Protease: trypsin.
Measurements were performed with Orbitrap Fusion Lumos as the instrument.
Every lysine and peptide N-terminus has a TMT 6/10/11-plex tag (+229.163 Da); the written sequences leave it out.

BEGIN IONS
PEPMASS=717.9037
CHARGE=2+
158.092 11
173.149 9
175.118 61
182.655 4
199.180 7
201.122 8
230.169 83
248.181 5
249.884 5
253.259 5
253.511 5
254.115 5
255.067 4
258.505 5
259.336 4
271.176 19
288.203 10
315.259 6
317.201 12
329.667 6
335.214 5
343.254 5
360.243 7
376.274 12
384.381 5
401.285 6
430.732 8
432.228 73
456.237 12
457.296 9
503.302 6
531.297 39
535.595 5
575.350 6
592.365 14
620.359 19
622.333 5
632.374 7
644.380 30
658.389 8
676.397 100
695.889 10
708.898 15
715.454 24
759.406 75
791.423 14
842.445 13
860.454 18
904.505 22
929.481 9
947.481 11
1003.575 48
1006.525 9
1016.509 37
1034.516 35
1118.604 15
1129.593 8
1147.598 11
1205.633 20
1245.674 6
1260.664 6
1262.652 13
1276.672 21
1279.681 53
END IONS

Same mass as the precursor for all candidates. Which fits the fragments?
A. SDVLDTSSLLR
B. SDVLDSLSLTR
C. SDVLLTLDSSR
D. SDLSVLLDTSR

A: SDVLDTSSLLR.

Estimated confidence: 0.99
Peak annotations: 676.397 y6, 230.169 whole tag, 759.406 b5, 432.228 b2, 175.118 y1, 1003.575 y9, 531.297 b3, 1016.509 b8-H2O, 1034.516 b8, 644.380 b4, 904.505 y8, 271.176 y2-NH3, 860.454 b6, 1118.604 y10, 708.898 precursor-H2O 2+, 791.423 y7, 842.445 b6-H2O, 317.201 b1, 1147.598 b9, 158.092 y1-NH3, 947.481 b7, 288.203 y2, 1006.525 a8, 929.481 b7-H2O, 1129.593 b9-H2O, 201.122 int(SL), 658.389 y6-H2O, 401.285 y3, 503.302 a3, 575.350 y5